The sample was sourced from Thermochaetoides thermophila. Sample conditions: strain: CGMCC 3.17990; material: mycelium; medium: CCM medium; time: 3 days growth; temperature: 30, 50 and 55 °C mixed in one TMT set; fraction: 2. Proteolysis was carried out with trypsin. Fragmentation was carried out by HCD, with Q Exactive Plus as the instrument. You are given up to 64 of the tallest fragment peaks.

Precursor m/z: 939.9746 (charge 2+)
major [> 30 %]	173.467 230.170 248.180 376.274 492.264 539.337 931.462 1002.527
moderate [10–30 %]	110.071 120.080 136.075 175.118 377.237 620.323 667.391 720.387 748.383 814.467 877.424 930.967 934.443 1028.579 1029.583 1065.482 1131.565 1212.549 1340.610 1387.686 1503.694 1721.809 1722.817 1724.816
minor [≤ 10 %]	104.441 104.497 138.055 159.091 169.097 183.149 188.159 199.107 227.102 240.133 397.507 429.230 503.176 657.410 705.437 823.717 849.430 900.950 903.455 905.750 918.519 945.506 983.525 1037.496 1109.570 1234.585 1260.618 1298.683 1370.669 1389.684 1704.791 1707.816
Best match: [TMT6plex]-FDQQEGMFQYK[TMT6plex]
Confidence: confident
Modifications: a TMT 6/10/11-plex tag on the N-terminus and a TMT 6/10/11-plex tag on K11
Calculated monoisotopic mass: 1877.9388 Da
Intensity explained: 57%
Bonds covered: 10 of 10
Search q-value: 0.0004
Protein's organism: Chaetomium thermophilum
Precursor neutral mass: 1877.935 Da
Stretches of unproven order: none
Ions assigned: [(120.080, "imm F"), (136.075, "imm Y"), (230.170, "whole tag"), (376.274, "y1"), (377.237, "b1"), (492.264, "b2"), (539.337, "y2"), (620.323, "b3"), (667.391, "y3"), (720.387, "a4"), (748.383, "b4"), (814.467, "y4"), (849.430, "a5"), (877.424, "b5"), (930.967, "precursor-H2O^2"), (931.462, "precursor-NH3^2"), (934.443, "b6"), (945.506, "y5"), (1002.527, "y6"), (1037.496, "a7"), (1065.482, "b7"), (1131.565, "y7"), (1212.549, "b8"), (1340.610, "b9"), (1370.669, "y9-NH3"), (1387.686, "y9")]